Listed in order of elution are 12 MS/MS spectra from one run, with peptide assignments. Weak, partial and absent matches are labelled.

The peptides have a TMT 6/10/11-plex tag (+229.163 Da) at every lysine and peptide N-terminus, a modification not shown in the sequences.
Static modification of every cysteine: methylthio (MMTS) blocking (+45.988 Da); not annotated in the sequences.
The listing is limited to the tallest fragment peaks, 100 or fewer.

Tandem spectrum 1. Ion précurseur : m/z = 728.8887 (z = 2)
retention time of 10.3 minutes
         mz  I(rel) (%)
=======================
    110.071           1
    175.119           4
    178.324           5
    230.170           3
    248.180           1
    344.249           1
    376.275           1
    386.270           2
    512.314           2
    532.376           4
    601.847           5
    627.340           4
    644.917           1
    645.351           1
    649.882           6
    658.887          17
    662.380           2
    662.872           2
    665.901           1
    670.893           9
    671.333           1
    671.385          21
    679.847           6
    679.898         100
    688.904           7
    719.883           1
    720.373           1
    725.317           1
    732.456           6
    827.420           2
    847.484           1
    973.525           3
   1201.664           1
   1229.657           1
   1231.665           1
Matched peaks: 679.898 (prec-H3PO4(2+)), 732.456 (y4), 627.340 (b4-H3PO4), 532.376 (y2), 175.119 (y1), 230.170 (intact tag), 973.525 (y7-H3PO4), 827.420 (b6-H3PO4), 386.270 (b1), 512.314 (b3-H3PO4), 720.373 (prec-NH3(2+)), 847.484 (y5), 725.317 (b4), 719.883 (prec-H2O(2+))
Peptide call: RGS[+79.9663]DAEKR, probability 99%

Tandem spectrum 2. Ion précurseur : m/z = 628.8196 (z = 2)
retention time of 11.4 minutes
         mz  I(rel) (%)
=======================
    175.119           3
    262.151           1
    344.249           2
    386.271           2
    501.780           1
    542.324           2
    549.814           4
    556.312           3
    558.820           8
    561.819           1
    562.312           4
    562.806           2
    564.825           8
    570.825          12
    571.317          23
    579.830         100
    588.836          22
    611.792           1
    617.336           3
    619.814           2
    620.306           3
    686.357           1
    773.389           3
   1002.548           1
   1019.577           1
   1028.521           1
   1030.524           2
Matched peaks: 579.830 (prec-H3PO4(2+)), 175.119 (y1), 620.306 (prec-NH3(2+)), 773.389 (y7-H3PO4), 617.336 (y5), 386.271 (b1), 619.814 (prec-H2O(2+)), 542.324 (b3-H3PO4), 686.357 (y6-H3PO4), 262.151 (y2)
Peptide call: RSS[+79.9663]NLQSR, probability 85% / RS[+79.9663]SNLQSR, probability 15%
Localization is not certain.

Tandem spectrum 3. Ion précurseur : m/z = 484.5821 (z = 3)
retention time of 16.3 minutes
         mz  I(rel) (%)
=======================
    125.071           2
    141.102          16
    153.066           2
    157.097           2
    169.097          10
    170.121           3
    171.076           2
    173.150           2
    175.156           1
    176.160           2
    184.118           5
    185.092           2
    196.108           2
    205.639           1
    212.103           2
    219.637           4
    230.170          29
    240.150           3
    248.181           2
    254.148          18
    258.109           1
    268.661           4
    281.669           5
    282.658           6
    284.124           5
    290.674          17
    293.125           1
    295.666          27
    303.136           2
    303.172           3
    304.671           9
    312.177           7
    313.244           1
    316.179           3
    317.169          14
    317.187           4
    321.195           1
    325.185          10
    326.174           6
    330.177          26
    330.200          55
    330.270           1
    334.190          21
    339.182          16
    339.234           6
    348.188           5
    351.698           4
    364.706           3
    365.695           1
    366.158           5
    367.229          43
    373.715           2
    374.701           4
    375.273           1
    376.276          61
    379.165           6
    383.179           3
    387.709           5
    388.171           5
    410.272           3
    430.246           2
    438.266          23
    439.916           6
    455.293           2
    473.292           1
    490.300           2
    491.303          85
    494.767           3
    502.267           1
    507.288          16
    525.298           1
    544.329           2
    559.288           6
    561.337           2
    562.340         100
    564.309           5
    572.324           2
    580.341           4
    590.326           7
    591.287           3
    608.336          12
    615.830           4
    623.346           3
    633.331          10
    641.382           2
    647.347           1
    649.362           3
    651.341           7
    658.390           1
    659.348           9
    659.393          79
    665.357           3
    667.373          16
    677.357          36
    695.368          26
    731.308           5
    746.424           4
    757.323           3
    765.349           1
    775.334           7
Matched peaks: 562.340 (y3), 491.303 (y2), 659.393 (y4), 376.276 (y1), 330.200 (y4(2+)), 367.229 (b1), 230.170 (intact tag), 695.368 (b5-H3PO4), 438.266 (b2), 254.148 (b3-H3PO4(2+)), 507.288 (b3-H3PO4), 141.102 (internal-PA-CO), 608.336 (b4-H3PO4), 169.097 (internal-PA), 304.671 (b4-H3PO4(2+)), 775.334 (b5-H2O), 339.234 (a1), 184.118 (b1(2+)), 284.124 (internal-PAD), 388.171 (b5-H2O(2+)), 348.188 (b5-H3PO4(2+)), 219.637 (b2(2+)), 746.424 (y5), 410.272 (a2), 303.136 (b3(2+)), 373.715 (y5(2+)), 641.382 (y4-H2O), 185.092 (internal-SP), 157.097 (internal-SP-CO), 544.329 (y3-H2O), 321.195 (y4-H2O(2+)), 473.292 (y2-H2O)
Peptide call: HAS[+79.9663]TSPADK, probability 95%

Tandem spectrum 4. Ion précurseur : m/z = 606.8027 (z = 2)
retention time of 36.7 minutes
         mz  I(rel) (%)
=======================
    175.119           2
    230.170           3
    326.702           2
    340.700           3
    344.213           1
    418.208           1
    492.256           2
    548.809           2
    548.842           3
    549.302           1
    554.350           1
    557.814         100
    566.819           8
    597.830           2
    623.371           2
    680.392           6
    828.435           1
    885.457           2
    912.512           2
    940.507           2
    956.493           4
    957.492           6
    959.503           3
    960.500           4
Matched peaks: 557.814 (prec-H3PO4(2+)), 680.392 (b6-H3PO4), 230.170 (intact tag), 175.119 (y1), 492.256 (y4), 623.371 (b5-H3PO4), 940.507 (b8-H3PO4), 344.213 (b2), 418.208 (y3-NH3), 828.435 (y8-H3PO4), 554.350 (b4)
Peptide call: GGPLS[+79.9663]GPYR, probability 98%

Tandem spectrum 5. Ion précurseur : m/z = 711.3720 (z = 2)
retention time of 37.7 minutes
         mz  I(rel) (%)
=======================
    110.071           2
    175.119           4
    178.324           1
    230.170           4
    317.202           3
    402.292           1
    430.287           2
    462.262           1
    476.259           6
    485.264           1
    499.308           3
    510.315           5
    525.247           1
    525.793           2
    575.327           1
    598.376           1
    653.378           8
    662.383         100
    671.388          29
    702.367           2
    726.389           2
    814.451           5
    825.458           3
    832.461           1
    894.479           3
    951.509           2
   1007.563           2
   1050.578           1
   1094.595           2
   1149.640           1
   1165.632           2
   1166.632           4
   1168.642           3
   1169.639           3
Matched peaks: 662.383 (prec-H3PO4(2+)), 476.259 (b7-H3PO4(2+)), 814.451 (b6-H3PO4), 510.315 (y4), 175.119 (y1), 230.170 (intact tag), 317.202 (b1), 499.308 (b3-H3PO4), 894.479 (y8-H3PO4), 825.458 (y7), 525.793 (b8-H3PO4(2+)), 1007.563 (y9-H3PO4), 430.287 (b2), 702.367 (prec-H2O(2+)), 110.071 (Imm-H), 726.389 (y6), 951.509 (b7-H3PO4), 1050.578 (b8-H3PO4), 598.376 (b4-H3PO4), 1149.640 (b9-H3PO4), 402.292 (a2), 525.247 (b7(2+)), 575.327 (b9-H3PO4(2+))
Peptide call: SIS[+79.9663]VSEHVVR, probability 99%

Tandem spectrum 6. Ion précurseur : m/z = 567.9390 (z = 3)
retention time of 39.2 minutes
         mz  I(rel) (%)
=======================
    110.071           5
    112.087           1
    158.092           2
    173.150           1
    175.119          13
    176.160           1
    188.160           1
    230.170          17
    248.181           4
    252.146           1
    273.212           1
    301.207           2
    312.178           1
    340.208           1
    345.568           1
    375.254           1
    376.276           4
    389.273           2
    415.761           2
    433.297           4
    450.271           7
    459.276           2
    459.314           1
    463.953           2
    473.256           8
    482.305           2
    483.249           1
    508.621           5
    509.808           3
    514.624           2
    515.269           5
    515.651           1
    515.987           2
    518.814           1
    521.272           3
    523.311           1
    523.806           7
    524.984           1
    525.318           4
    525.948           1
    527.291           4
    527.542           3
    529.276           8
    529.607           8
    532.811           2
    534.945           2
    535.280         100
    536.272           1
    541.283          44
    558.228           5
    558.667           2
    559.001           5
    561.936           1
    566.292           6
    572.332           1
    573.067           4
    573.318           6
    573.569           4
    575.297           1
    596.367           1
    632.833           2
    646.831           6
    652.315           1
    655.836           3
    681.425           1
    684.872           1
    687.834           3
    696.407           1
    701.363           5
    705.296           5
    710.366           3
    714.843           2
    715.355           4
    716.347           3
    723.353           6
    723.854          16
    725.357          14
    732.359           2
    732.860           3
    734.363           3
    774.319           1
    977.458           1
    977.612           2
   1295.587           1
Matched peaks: 535.280 (prec-H3PO4(3+)), 230.170 (intact tag), 175.119 (y1), 473.256 (b3), 523.806 (b6-H3PO4(2+)), 450.271 (b5-H3PO4(2+)), 646.831 (b8-H3PO4(2+)), 566.292 (y7-H3PO4(2+)), 110.071 (Imm-H), 558.228 (y4), 705.296 (y5), 715.355 (b9-H3PO4(2+)), 415.761 (b4(2+)), 301.207 (b1), 158.092 (y1-NH3), 652.315 (y9-H3PO4(2+)), 273.212 (a1), 572.332 (b7-H3PO4(2+)), 561.936 (prec-H2O(3+)), 774.319 (y6-H3PO4), 112.087 (Imm-R-NH3), 312.178 (y2)
Peptide call: AGDKS[+79.9663]FPCHR, probability 99%

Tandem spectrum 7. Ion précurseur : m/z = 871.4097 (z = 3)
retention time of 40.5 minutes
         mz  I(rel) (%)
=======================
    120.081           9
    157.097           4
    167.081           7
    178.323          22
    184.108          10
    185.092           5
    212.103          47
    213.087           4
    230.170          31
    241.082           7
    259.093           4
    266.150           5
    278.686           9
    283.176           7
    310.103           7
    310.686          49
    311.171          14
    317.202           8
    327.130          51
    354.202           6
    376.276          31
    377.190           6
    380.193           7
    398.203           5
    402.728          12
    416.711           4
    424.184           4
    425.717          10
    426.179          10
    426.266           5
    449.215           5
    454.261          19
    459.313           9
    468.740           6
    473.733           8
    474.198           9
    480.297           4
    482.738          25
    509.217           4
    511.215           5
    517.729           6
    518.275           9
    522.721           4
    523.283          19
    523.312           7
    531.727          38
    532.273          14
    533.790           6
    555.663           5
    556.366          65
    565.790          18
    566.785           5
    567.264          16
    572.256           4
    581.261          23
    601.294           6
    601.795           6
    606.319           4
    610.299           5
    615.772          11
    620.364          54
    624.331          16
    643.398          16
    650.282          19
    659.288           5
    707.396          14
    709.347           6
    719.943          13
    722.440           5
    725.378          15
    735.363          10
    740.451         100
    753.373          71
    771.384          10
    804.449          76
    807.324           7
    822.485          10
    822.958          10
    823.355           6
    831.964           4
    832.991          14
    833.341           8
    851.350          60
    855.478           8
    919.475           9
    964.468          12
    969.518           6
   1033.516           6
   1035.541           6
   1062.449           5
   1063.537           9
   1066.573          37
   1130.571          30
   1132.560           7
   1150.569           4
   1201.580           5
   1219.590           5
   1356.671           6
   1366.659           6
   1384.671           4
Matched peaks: 740.451 (y5-CH4SO), 804.449 (y5), 753.373 (b5-H3PO4), 556.366 (y3-CH4SO), 851.350 (b5), 620.364 (y3), 327.130 (internal-PND), 310.686 (y3(2+)), 212.103 (internal-PN), 531.727 (b7(2+)), 1066.573 (y8-CH4SO), 376.276 (y1), 230.170 (intact tag), 1130.571 (y8), 482.738 (b7-H3PO4(2+)), 581.261 (b8(2+)), 523.283 (b3-H3PO4), 454.261 (b2), 565.790 (y8(2+)), 643.398 (y4-CH4SO), 624.331 (b4-H3PO4), 532.273 (b8-H3PO4(2+)), 707.396 (y4), 311.171 (internal-PNV), 964.468 (b7-H3PO4), 402.728 (y5(2+)), 615.772 (b9-H2O(2+)), 426.179 (b5(2+)), 425.717 (b6-H3PO4(2+)), 184.108 (internal-PN-CO), 278.686 (y3-CH4SO(2+)), 919.475 (y6), 120.081 (Imm-F), 1063.537 (b8-H3PO4), 459.313 (y2-CH4SO), 474.198 (internal-FPND), 317.202 (b1), 855.478 (y6-CH4SO), 833.341 (b5-H2O), 523.312 (y2), 167.081 (internal-PS-H2O), 533.790 (y8-CH4SO(2+)), 377.190 (b5-H3PO4(2+)), 1033.516 (y7), 823.355 (a5), 969.518 (y7-CH4SO), 354.202 (y4(2+)), 511.215 (internal-PNDPS), 659.288 (b10-H2O(2+)), 185.092 (internal-PS), 1062.449 (b7), 398.203 (internal-PNVS), 426.266 (a2), 213.087 (internal-DP), 157.097 (internal-PS-CO), 1384.671 (b11-H3PO4), 572.256 (b8-H2O(2+)), 1150.569 (b9-H3PO4), 522.721 (b7-H2O(2+)), 424.184 (internal-PNDP)
Peptide call: SHS[+79.9663]TEPNVSSFPNDPSPM[+15.9949]K, probability 95%

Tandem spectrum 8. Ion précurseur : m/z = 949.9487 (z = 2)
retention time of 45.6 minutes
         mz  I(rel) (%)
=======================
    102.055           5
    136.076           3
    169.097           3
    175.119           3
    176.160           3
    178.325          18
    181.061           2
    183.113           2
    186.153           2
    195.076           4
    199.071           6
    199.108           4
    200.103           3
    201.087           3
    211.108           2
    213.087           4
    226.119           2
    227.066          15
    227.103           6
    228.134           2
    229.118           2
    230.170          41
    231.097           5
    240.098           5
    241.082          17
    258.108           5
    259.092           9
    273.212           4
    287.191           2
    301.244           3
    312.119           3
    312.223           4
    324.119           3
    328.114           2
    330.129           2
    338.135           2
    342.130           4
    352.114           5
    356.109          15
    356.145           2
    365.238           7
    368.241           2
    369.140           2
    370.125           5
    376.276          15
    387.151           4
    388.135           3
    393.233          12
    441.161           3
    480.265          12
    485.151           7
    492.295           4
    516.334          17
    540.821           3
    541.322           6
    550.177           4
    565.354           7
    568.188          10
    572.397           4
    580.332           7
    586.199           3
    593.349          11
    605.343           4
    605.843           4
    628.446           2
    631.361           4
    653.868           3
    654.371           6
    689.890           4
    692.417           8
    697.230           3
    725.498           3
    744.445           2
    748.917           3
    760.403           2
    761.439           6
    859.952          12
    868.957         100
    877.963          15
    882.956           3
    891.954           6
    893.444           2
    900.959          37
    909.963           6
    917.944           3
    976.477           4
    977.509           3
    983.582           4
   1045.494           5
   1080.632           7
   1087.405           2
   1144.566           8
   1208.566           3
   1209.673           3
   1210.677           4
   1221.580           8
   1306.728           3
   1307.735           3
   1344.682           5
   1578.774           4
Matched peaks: 230.170 (intact tag), 900.959 (prec-H3PO4(2+)), 516.334 (y3-CH4SO), 376.276 (y1), 480.265 (b2), 393.233 (b1), 593.349 (b3), 692.417 (b4), 1221.580 (b9-H3PO4), 580.332 (y3), 565.354 (a3), 365.238 (a1), 761.439 (b5-H3PO4), 102.055 (Imm-E), 631.361 (y4-CH4SO), 976.477 (y7-CH4SO), 136.076 (Imm-Y), 977.509 (b7-H3PO4), 917.944 (prec-CH4SO(2+)), 1208.566 (y9-H3PO4), 760.403 (y5-CH4SO)
Peptide call: YSIVS[+79.9663]SEEDGM[+15.9949]K, probability 75% / YSIVSS[+79.9663]EEDGM[+15.9949]K, probability 20%
Localization is not certain.

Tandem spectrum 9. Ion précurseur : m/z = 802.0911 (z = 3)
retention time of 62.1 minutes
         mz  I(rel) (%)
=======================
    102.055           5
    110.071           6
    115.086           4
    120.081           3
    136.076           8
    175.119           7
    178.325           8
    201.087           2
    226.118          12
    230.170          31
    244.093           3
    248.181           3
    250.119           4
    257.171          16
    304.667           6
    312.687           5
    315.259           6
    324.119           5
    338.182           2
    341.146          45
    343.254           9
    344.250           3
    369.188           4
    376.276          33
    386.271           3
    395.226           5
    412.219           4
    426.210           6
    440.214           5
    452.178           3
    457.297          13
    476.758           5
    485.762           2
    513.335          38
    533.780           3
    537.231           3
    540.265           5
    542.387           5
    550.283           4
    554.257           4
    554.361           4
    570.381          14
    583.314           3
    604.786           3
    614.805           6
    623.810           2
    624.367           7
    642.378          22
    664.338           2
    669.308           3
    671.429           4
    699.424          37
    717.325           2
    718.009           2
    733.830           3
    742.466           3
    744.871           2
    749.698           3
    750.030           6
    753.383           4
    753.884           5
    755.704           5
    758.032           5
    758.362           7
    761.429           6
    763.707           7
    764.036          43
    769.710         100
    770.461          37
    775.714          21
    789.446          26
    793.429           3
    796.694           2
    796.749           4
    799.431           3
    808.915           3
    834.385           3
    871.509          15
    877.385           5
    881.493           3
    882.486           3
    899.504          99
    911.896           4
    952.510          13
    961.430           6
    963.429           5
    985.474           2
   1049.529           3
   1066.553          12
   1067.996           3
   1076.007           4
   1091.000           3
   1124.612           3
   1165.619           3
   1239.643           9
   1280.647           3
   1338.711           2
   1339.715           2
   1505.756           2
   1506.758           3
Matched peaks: 899.504 (b6), 341.146 (internal-PQD), 513.335 (y2), 770.461 (b5), 699.424 (b4), 376.276 (y1), 230.170 (intact tag), 789.446 (y4), 642.378 (y3), 257.171 (y2(2+)), 871.509 (a6), 570.381 (b3), 952.510 (y5), 457.297 (b2), 1066.553 (y6), 226.118 (internal-PQ), 1239.643 (b9), 343.254 (b1), 136.076 (Imm-Y), 624.367 (y3-H2O), 315.259 (a1), 110.071 (Imm-H), 312.687 (y3-H2O(2+)), 440.214 (internal-PQDV), 102.055 (Imm-E), 542.387 (a3), 753.884 (y10(2+)+i), 395.226 (y4(2+)), 476.758 (y5(2+)), 671.429 (a4), 554.257 (internal-PQDVN), 753.383 (y10(2+)), 244.093 (internal-QD), 120.081 (Imm-F), 1280.647 (y8), 583.314 (y7(2+)), 1124.612 (b8), 533.780 (y6(2+)), 1049.529 (y6-NH3), 742.466 (a5), 1165.619 (y7), 881.493 (b6-H2O), 1506.758 (y10+i), 1505.756 (y10), 744.871 (y10-NH3(2+)), 1339.715 (b10+i), 201.087 (internal-EA), 1338.711 (b10), 717.325 (internal-PQDVNY)
Peptide call: INLEAEPQDVNYFEHK, probability 99%

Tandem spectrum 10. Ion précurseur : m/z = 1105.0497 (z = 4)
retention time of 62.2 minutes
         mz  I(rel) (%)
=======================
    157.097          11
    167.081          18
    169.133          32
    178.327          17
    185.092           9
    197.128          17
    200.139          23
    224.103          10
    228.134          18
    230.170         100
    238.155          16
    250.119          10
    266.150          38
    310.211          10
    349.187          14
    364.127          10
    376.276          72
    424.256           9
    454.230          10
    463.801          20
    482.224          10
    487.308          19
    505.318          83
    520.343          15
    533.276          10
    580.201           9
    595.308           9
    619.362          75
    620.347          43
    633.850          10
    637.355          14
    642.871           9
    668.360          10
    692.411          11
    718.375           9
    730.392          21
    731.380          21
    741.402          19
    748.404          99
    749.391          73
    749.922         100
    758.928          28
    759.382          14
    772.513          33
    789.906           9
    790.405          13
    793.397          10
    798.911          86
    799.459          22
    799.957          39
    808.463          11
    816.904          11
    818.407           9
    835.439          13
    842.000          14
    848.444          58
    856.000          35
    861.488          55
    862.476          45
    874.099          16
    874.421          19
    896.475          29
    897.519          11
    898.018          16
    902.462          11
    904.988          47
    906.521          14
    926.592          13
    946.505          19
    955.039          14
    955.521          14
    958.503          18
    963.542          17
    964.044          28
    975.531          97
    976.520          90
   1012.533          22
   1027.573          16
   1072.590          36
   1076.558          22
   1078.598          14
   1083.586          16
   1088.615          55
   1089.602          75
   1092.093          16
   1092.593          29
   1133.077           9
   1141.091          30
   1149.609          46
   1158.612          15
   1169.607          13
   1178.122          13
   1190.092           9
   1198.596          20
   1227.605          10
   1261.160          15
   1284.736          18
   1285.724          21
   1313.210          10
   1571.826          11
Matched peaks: 749.922 (b9-H3PO4(2+)), 230.170 (intact tag), 748.404 (y4), 975.531 (y6), 798.911 (b9(2+)), 505.318 (y2), 619.362 (y3), 376.276 (y1), 848.444 (b10(2+)), 1088.615 (y7), 861.488 (y5), 904.988 (b11(2+)), 1149.609 (b16-H3PO4(2+)), 799.957 (b10-H3PO4(2+)+i), 856.000 (b11-H3PO4(2+)), 169.133 (internal-PV-CO), 1141.091 (b15(2+)), 896.475 (b11-NH3(2+)), 1092.593 (b15-H3PO4(2+)+i), 964.044 (b13-H3PO4(2+)+i), 200.139 (internal-LN-CO), 799.459 (b10-H3PO4(2+)), 1076.558 (b14(2+)), 1012.533 (b13(2+)), 730.392 (y4-H2O), 731.380 (y4-NH3), 1198.596 (b16(2+)), 463.801 (b4-H3PO4(2+)), 741.402 (b8(2+)), 487.308 (y2-H2O), 946.505 (b12-H2O(2+)), 167.081 (internal-PS-H2O), 1284.736 (y9), 228.134 (internal-LN), 958.503 (y6-NH3), 963.542 (b13-H3PO4(2+)), 197.128 (internal-PV), 1092.093 (b15-H3PO4(2+)), 1027.573 (b14-H3PO4(2+)), 520.343 (b5-H3PO4(2+)), 906.521 (b12-H3PO4(2+)), 1178.122 (b17-H3PO4(2+)), 790.405 (b9-NH3(2+)), 926.592 (b4-H3PO4), 692.411 (b8-H3PO4(2+)), 157.097 (internal-PS-CO), 364.127 (internal-S[+79.9663]PV), 668.360 (b7-H2O(2+)), 310.211 (internal-PVL), 633.850 (b6(2+)), 789.906 (b9-H2O(2+)), 642.871 (y9(2+)), 1190.092 (b16-NH3(2+)), 185.092 (internal-PS), 818.407 (b17(3+)), 424.256 (internal-PVLN)
Peptide call: KRNS[+79.9663]LESQDVLTNQEDGPSISES[+79.9663]PVLNIENEK, probability 60% / KRNS[+79.9663]LESQDVLTNQEDGPSIS[+79.9663]ESPVLNIENEK, probability 25% / KRNS[+79.9663]LESQDVLTNQEDGPS[+79.9663]ISESPVLNIENEK, probability 15%
Localization is not certain.

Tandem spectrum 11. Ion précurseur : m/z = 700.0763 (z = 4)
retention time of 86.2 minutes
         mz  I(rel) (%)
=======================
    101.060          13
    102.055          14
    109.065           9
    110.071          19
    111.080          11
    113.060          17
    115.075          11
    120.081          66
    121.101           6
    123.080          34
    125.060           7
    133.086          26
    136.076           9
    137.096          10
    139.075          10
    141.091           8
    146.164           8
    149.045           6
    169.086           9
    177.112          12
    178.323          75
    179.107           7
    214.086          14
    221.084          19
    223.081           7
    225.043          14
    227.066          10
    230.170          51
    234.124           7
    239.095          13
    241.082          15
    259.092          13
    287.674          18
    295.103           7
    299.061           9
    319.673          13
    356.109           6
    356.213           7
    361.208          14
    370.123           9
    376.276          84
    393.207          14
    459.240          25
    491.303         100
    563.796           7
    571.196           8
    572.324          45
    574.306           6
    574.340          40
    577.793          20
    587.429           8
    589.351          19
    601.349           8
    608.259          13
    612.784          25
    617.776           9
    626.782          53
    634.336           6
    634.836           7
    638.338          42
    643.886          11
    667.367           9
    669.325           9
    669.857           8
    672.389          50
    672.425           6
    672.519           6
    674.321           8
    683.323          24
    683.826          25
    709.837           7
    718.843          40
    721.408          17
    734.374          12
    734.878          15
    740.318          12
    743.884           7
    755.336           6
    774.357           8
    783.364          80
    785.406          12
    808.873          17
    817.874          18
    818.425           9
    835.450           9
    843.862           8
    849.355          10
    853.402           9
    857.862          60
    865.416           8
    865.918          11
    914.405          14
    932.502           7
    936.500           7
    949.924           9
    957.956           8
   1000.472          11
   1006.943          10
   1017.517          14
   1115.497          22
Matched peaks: 491.303 (y2), 376.276 (y1), 783.364 (b12(2+)), 120.081 (Imm-F), 857.862 (b13(2+)), 626.782 (b9(2+)), 230.170 (intact tag), 638.338 (y3), 718.843 (b11(2+)), 574.340 (y3-CH4SO), 683.826 (b10(2+)+i), 683.323 (b10(2+)), 1115.497 (b8), 577.793 (b9-H3PO4(2+)), 110.071 (Imm-H), 287.674 (y3-CH4SO(2+)), 808.873 (b13-H3PO4(2+)), 721.408 (y4-CH4SO), 734.878 (b12-H3PO4(2+)+i), 361.208 (y4-CH4SO(2+)), 914.405 (b14(2+)), 1017.517 (b8-H3PO4), 102.055 (Imm-E), 393.207 (y4(2+)), 319.673 (y3(2+)), 785.406 (y4), 740.318 (b5), 734.374 (b12-H3PO4(2+)), 1000.472 (b7), 865.918 (b14-H3PO4(2+)+i), 849.355 (b13-NH3(2+)), 1006.943 (b16(2+)), 853.402 (b6), 835.450 (y5-CH4SO), 949.924 (b15(2+)), 617.776 (b9-H2O(2+)), 957.956 (b16-H3PO4(2+)), 865.416 (b14-H3PO4(2+)), 674.321 (b10-H2O(2+)), 669.857 (b11-H3PO4(2+)), 774.357 (b12-H2O(2+)), 356.213 (b2-H2O), 709.837 (b11-H2O(2+)), 634.836 (b10-H3PO4(2+)+i), 634.336 (b10-H3PO4(2+))
Peptide call: GSGT[+79.9663]QLFDHIAECLANFM[+15.9949]DK, probability 60% / GS[+79.9663]GTQLFDHIAECLANFM[+15.9949]DK, probability 40%
Localization is not certain.

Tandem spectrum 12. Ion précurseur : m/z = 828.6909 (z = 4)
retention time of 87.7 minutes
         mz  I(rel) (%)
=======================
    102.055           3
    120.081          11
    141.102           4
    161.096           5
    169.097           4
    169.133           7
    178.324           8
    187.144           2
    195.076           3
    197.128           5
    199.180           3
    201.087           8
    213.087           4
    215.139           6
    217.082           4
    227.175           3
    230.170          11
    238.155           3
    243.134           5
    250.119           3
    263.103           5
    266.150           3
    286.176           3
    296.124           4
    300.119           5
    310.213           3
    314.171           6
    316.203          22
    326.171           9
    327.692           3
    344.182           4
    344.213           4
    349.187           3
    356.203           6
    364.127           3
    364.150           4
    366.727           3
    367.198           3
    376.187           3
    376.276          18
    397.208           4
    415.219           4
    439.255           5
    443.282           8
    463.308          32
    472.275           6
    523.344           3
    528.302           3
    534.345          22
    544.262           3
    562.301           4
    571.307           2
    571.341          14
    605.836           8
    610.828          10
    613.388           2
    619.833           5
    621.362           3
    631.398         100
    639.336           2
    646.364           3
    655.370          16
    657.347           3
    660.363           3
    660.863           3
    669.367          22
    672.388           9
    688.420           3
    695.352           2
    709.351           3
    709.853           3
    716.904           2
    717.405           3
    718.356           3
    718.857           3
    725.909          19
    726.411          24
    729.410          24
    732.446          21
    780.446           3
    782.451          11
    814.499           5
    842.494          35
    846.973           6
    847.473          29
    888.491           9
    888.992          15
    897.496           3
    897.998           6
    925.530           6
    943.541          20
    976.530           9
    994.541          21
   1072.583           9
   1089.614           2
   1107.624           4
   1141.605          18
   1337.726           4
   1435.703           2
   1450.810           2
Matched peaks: 631.398 (y4), 842.494 (b6), 463.308 (y2), 847.473 (y6), 729.410 (b5), 534.345 (y3), 316.203 (y4(2+)), 994.541 (y7), 732.446 (y5), 943.541 (b7), 1141.605 (b9-H3PO4), 376.276 (y1), 571.341 (b3), 230.170 (intact tag), 120.081 (Imm-F), 672.388 (b4), 1072.583 (b8), 976.530 (y7-H2O), 326.171 (internal-LTE-H2O), 201.087 (internal-AE), 443.282 (b2), 169.133 (internal-PV-CO), 925.530 (b7-H2O), 314.171 (internal-LAE), 215.139 (internal-LT), 814.499 (a6), 263.103 (internal-FD), 243.134 (internal-LE), 197.128 (internal-PV), 344.182 (internal-LTE), 344.213 (b1), 415.219 (internal-ETLA), 217.082 (internal-DT), 1107.624 (y8), 1337.726 (b11-H3PO4), 169.097 (internal-PA), 141.102 (internal-PA-CO), 364.150 (internal-FDT), 310.213 (internal-PVL), 364.127 (internal-S[+79.9663]PV), 376.187 (internal-IFD), 227.175 (internal-LL), 286.176 (internal-TLA), 366.727 (y5(2+)), 199.180 (internal-LL-CO), 102.055 (Imm-E), 1450.810 (b12-H3PO4), 1435.703 (b11), 187.144 (internal-LT-CO), 613.388 (y4-H2O), 1089.614 (y8-H2O)
Peptide call: NVQTGLTES[+79.9663]PVLLETLAEIFDTPASK, probability 99%

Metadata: Sample: Mus musculus. Experimental condition: strain: C57BL/6J; material: quadriceps muscle; extract: TiO2 phosphopeptide enrichment (acetyl-lysine flow-through); sex: male; mixed groups: young, aged, aged + Corylin, pooled reference. Digest: trypsin. The spectra were recorded on Orbitrap Fusion Lumos.